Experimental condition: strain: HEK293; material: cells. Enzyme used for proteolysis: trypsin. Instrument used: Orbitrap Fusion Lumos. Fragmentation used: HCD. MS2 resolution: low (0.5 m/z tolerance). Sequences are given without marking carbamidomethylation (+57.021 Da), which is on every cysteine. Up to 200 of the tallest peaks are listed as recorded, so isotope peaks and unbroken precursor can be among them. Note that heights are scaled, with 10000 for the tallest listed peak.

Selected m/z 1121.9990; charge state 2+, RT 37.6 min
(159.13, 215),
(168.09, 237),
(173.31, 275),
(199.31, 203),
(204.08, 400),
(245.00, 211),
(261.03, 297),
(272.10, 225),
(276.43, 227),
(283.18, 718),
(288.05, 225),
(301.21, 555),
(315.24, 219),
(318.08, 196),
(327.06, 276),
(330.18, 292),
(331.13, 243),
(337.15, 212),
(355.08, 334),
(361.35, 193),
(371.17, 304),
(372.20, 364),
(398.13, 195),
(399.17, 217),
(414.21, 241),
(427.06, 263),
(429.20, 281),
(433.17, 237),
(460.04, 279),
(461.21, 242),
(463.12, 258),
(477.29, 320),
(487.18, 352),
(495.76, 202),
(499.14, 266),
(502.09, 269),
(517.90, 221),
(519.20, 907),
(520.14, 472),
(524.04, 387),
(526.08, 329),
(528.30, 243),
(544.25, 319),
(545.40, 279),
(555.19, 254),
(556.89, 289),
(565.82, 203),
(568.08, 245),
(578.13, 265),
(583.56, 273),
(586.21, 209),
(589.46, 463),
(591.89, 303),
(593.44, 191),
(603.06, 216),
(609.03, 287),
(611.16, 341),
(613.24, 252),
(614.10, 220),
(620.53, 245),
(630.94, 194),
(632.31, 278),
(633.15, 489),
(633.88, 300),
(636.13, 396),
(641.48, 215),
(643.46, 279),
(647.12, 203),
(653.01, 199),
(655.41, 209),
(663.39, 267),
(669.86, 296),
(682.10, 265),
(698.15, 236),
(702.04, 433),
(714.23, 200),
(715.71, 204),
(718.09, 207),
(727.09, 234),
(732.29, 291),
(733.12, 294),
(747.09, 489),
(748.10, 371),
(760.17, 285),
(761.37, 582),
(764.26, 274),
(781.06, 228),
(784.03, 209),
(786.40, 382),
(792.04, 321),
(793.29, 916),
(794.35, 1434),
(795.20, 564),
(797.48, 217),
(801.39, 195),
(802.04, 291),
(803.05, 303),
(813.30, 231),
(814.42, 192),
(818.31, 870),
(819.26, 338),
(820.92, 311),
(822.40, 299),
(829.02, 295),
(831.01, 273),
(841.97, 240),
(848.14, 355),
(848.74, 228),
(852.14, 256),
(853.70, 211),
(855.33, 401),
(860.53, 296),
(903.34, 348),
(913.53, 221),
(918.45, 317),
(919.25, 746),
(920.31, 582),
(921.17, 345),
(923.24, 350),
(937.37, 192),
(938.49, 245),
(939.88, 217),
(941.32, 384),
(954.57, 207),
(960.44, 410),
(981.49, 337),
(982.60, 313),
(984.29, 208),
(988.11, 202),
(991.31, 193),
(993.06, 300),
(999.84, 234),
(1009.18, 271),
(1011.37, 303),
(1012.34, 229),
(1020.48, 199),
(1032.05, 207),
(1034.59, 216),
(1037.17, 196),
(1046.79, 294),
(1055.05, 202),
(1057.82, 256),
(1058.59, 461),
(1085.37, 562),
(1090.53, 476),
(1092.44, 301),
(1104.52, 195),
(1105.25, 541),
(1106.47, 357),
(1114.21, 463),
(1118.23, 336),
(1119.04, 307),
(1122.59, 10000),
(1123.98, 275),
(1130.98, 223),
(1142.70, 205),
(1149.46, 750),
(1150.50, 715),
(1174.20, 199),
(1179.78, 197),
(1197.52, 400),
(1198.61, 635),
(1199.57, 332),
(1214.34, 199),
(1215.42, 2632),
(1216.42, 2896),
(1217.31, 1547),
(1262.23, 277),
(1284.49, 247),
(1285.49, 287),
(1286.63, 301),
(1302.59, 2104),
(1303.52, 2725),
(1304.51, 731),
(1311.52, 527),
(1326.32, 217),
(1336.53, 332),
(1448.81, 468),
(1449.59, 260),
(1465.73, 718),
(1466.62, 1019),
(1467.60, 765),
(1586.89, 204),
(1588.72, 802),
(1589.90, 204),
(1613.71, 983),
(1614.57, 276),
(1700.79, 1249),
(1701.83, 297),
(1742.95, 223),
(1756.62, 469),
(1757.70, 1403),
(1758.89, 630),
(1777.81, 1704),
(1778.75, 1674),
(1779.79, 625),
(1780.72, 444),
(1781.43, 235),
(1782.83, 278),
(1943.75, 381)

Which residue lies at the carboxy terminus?
Arginine (R)

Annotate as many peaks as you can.
W immonium (159.13); y2-NH3+ (245.00); b3-H2O+ (283.18); b3+ (301.21); b4+ (487.18); y4+ (519.20); b5-H2O+ (526.08); b5+ (544.25); b6-H2O+ (613.24); y5+ (633.15); y6+ (747.09); b7-H2O+ (760.17); b7-NH3+ (761.37); y7-NH3+ (801.39); y7+ (818.31); y7+ iso1 (819.26); a8+ (913.53); y8+ (919.25); b8-H2O+ (923.24); b8+ (941.32); b9-NH3+ (1011.37); b9-NH3+ iso1 (1012.34); y11-H2O+ (1197.52); y11+ (1215.42); y12+ (1302.59); y13+ (1465.73); y16+ (1756.62)

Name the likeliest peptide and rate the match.
1) ATQWGSFYSPAQTANNPCSR 0.99

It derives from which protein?
UPF0606 protein KIAA1549 (KIAA1549, Q9HCM3, Homo sapiens), residues 1731 to 1750.

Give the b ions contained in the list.
b3, b4, b5 and b8.